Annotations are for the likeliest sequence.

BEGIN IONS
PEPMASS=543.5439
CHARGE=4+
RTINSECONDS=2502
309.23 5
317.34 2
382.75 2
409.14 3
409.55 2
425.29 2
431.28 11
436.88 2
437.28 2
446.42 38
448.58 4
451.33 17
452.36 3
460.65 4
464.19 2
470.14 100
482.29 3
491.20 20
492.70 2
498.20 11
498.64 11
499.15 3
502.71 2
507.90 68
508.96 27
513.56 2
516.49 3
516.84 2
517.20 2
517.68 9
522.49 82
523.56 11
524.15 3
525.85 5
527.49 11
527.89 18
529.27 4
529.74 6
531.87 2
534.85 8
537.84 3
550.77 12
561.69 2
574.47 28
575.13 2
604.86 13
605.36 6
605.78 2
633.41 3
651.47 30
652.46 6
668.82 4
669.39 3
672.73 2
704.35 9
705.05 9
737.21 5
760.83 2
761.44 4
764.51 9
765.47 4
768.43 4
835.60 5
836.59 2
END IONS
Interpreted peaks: y1 +K[+304.2071] 451.33, y2 +A 522.49, y3 +E 651.47, y4 +I 764.51, y5 +A 835.60, b7++ 604.86, b8+++ +Q 446.42, b9++ +A 704.35, b9+++ 470.14, b10+++ +I 507.90, b12+++ +EA 574.47, y3-H2O 633.41, b6-H2O++ 527.49, y7++ or b11+++ 550.77, y1 M+1 452.36, y2 M+1 523.56, y3 M+1 652.46, y4 M+1 765.47, y5 M+1 836.59
Best match: [+304.2071]-RYNEGM[+15.9949]HQAIEAK[+304.2071]
Confidence in the match: confident
Monoisotopic mass: 2170.1450 Da; Precursor mass error: +0.7 ppm; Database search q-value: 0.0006; Neutral mass: 2170.146 Da; Residues whose order the peaks leave open: R1-H7

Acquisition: Sampled organism(s): Streptomyces formicae. Sample details: material: whole-cell biomass; medium: SFM agar; time: 5 days growth. The digest was prepared with trypsin. MS instrument: Orbitrap Eclipse | fragmentation: CID. Fragments were measured at unit resolution, so match them within 0.5 m/z.